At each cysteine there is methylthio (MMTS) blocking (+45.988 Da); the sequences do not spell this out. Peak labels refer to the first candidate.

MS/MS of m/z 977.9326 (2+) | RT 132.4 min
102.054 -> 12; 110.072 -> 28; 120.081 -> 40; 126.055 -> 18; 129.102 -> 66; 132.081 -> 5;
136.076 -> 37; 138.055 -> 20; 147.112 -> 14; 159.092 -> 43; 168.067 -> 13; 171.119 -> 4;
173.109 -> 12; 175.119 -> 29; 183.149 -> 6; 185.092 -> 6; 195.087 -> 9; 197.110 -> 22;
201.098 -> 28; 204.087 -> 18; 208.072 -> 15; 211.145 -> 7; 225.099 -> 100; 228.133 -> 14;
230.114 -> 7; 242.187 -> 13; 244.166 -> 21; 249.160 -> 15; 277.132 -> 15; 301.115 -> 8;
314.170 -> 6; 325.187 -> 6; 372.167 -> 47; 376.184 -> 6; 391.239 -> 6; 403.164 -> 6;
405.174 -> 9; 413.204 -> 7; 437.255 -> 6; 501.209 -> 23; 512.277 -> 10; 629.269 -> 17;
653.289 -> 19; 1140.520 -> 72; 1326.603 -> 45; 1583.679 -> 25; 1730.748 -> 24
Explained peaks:
  175.119 y1
  653.289 y5
  1140.520 y10
  1326.603 y11
  1583.679 y13
  1730.748 y14
  225.099 b2
  372.167 b3
  501.209 b4
  629.269 b5
  405.174 FEQ internal
  102.054 imm(E)
  110.072 imm(H)
  120.081 imm(F)
  159.092 imm(W)
Leading candidate: SHFEQWGTLTDCVVMR, probability 0.90
Molecular formula: C84H127N23O25S3
Calculated mass: 1953.8536 Da
Error: -1.5 ppm
Intensity explained: 54%
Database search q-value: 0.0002
Measured neutral mass: 1953.851 Da
Residues whose order the peaks leave open: S1-H2, G7-D11, C12-M15

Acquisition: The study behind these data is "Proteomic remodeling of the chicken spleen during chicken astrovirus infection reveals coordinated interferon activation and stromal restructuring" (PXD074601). This one is from Gallus gallus. Recorded for this sample: strain: specific-pathogen-free White Leghorn; material: spleen; time: 4 days post-infection. Proteolysis was carried out with trypsin. Mass spectrometer used: Q Exactive.